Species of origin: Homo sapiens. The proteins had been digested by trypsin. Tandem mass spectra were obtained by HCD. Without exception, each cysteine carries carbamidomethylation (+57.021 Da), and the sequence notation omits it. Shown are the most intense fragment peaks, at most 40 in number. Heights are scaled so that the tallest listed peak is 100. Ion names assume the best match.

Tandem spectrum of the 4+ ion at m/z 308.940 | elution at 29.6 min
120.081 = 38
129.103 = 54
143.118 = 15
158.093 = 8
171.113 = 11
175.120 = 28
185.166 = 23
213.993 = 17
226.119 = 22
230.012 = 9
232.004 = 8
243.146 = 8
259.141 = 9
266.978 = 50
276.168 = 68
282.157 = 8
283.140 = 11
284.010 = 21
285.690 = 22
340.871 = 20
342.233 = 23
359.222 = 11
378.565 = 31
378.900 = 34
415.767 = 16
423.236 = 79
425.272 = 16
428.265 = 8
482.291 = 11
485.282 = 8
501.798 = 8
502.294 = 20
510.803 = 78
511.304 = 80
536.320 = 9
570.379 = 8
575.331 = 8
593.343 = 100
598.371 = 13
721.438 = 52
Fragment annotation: 175.120 y1+ +R, 276.168 y2+ +T, 423.236 y3+ +F, 536.320 y4+ +I, 593.343 y5+ +G, 721.438 y6+ +K, 425.272 y7++ +K, 482.291 y8++ +N, 510.803 y9++ +G, 340.871 y9+++, 378.565 y10+++ +L, 158.093 y1-NH3+, 259.141 y2-NH3+, 575.331 y5-H2O+, 501.798 y9-H2O++, 502.294 y9-NH3++, 185.166 a2+, 143.118 internal LG-CO, 171.113 internal LG, 243.146 internal NK, 428.265 internal GNKK, 120.081 imm. F, 378.900 y10+++ isotope, 511.304 y9++ isotope
Candidates, best first:
- VLGNKKGIFTR [90%]
Calculated mass: 1231.7401 Da | Backbone bonds with an ion: 10 of 10 | From protein: Beta-glucuronidase (GUSB, P08236) | Organism: Homo sapiens | Observed mass: 1231.731 Da